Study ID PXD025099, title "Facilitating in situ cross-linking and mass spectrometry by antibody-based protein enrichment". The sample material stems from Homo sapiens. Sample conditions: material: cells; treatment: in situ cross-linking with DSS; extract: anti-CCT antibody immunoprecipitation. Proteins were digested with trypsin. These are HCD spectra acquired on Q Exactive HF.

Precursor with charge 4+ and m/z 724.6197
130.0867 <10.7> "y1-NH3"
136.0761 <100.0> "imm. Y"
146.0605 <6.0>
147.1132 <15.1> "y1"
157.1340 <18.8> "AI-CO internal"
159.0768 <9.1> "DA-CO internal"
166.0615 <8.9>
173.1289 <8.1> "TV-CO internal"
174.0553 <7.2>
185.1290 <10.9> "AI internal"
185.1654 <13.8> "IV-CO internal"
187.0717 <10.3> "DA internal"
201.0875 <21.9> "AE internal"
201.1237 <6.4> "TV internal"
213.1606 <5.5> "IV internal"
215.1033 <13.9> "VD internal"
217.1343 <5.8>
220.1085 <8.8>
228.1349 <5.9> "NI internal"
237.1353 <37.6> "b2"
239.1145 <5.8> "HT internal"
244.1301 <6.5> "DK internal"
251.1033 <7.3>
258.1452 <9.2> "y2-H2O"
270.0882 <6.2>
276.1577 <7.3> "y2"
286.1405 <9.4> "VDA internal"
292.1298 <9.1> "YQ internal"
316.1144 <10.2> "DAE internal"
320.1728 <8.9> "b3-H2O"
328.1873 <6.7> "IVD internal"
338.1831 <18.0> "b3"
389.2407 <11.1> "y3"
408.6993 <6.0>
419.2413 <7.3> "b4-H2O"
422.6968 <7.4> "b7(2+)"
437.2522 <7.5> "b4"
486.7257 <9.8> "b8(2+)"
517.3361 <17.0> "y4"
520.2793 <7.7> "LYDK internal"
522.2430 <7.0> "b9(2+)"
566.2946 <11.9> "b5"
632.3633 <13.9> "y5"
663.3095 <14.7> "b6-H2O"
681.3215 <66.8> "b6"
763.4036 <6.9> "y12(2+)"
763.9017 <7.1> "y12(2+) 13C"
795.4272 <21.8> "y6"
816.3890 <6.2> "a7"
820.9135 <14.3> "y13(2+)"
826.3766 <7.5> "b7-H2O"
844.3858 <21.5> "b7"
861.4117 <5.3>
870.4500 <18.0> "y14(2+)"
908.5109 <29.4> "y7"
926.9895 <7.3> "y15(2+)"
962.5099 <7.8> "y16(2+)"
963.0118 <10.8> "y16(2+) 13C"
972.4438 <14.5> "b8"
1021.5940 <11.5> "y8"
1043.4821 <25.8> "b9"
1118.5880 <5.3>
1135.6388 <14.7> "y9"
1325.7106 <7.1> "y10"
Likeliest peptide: VHTVEDYQAIVDAEW(kyn)NILYDKLEK, probability 90%
Mods: oxidation to kynurenine on W15
Elemental formula: C131H199N31O43
Precursor mass error: +5.5 ppm
Matched intensity: 92%
Bonds covered: 21 of 23
Protein: T-complex protein 1 subunit eta (CCT7, Q99832)
Location: 257-280
Neutral mass: 2894.450 Da
Order not fixed by the main ion series: V1-H2, A13-E14